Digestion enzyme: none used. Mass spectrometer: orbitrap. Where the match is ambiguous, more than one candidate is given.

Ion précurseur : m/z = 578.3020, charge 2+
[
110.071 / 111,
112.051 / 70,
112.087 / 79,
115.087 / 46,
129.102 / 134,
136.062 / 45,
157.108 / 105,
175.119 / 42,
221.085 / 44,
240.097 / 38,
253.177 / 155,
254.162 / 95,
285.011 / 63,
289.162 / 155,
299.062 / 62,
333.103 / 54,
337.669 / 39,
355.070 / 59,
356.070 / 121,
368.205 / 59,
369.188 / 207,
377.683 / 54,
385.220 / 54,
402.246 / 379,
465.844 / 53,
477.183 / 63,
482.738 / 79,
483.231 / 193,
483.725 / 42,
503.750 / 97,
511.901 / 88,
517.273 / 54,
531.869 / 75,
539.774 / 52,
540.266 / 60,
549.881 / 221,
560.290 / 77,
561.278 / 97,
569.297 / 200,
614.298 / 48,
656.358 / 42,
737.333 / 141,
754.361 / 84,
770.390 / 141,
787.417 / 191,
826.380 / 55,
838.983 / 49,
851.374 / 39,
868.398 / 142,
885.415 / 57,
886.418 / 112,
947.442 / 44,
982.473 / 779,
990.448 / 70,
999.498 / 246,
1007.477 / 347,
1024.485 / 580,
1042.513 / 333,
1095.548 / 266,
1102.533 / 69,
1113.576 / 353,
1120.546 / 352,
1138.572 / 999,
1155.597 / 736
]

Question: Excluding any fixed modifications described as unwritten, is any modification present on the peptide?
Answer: No, none to report.

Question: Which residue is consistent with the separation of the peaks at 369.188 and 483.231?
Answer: The residue mass of asparagine (N) is 114.043, which matches the gap of 114.043.

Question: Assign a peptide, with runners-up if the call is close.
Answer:
1. RPDNRDNRL (confident)

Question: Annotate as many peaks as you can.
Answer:
y8-NH3: 982.47
prec: 1155.60
y3: 402.25
b8-NH3: 1007.48
y8: 999.50
b3: 369.19
prec-H2O^2: 569.30
b4: 483.23
y6: 787.42
b7: 868.40
b6-NH3: 737.33
y6-NH3: 770.39
b8-H2O^2: 503.75
b2: 254.16
b6: 754.36
Imm-R-NH3: 112.09
y7-NH3: 885.42
y4: 517.27
b6^2: 377.68
y3-NH3: 385.22
b7-NH3: 851.37

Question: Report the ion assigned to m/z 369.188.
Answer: Assignment for m/z 369.188: b3, i.e. the first 3 residues (RPD), charge 1+.